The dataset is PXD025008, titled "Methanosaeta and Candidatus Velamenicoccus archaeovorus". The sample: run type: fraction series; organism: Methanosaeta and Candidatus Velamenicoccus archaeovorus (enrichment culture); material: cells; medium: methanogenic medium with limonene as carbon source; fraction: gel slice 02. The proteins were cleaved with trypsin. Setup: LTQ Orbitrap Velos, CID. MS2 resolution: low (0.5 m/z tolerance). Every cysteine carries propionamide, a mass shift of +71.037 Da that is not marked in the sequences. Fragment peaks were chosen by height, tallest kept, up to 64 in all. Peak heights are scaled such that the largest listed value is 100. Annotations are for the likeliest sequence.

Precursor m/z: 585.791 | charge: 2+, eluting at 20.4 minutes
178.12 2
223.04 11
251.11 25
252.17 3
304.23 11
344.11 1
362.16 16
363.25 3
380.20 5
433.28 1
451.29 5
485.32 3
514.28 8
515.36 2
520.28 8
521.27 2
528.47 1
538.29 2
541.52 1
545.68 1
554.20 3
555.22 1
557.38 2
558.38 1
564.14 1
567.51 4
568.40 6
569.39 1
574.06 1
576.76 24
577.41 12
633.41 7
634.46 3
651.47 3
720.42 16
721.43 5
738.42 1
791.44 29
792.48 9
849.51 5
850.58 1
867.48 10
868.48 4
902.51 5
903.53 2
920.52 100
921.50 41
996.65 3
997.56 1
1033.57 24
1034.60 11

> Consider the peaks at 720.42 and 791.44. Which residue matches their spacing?
gap=71.02; residue=alanine (A); residue mass=71.04

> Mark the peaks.
304.23 y2, 520.28 y4, 720.42 y6, 791.44 y7, 920.52 y8, 1033.57 y9, 251.11 b2, 380.20 b3, 451.29 b4, 538.29 b5, 651.47 b6, 738.42 b7, 867.48 b8, 996.65 b9, 902.51 y8-18, 362.16 b3-18, 849.51 b8-18, 576.76 precursor-18^2, 521.27 y4 13C, 792.48 y7 13C, 850.58 b8-18 13C, 868.48 b8 13C, 921.50 y8 13C, 997.56 b9 13C, 1034.60 y9 13C

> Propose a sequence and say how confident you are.
HLEASLSEER
Assignment confidence: very high
Other candidates: none

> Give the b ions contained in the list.
b2, b3, b4, b5, b6, b7, b8 and b9.

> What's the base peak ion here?
Peak m/z 920.52 -> y8: the last 8 residues (EASLSEER), charge 1+.